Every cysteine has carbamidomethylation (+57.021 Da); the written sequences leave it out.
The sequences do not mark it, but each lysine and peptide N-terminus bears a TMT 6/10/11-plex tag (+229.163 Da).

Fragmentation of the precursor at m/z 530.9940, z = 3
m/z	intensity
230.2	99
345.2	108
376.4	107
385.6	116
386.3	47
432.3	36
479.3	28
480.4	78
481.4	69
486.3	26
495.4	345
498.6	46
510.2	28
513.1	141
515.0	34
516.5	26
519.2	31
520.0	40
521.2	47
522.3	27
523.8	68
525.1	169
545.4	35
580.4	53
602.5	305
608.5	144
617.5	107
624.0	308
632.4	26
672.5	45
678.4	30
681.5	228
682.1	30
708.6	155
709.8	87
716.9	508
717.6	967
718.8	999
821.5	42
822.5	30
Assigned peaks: 345.2 b1, 376.4 y1, 432.3 b2, 480.4 y4^2+, 495.4 b5^2+, 523.8 y5^2+, 525.1 parent-18^3+, 545.4 b3, 580.4 y6^2+, 602.5 y3, 608.5 b7^2+, 624.0 y7^2+, 632.4 b4
Putative IDs: {"DSLSKPEK": "99%"}
Modified residues: only the fixed ones | Formula: C62[13C]12H126N13[15N]3O21 | Monoisotopic mass: 1589.9597 Da | Matched intensity: 31% | Bond coverage: 6 of 7 | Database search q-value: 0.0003 | Protein: Proliferation marker protein Ki-67 (MKI67, P46013) | Species: Homo sapiens | Residues the ladder does not order: P6-E7

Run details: The biological material was derived from Homo sapiens. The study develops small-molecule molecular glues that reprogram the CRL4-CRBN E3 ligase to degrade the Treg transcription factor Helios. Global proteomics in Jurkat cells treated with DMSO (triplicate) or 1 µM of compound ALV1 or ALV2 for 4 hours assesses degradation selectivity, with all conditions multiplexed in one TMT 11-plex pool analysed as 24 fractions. Sample conditions: run type: fraction series; strain: Jurkat; material: cells; health: T-cell acute lymphoblastic leukemia cell line; time: 4 hours; tmt channels: vehicle (DMSO) x3, ALV1 1 µM, ALV2 1 µM; fraction: 22. Protease for the digest: trypsin. Tandem mass spectra were obtained on Orbitrap Fusion Lumos by means of CID fragmentation. Low-resolution MS/MS; allow 0.5 m/z on fragment masses.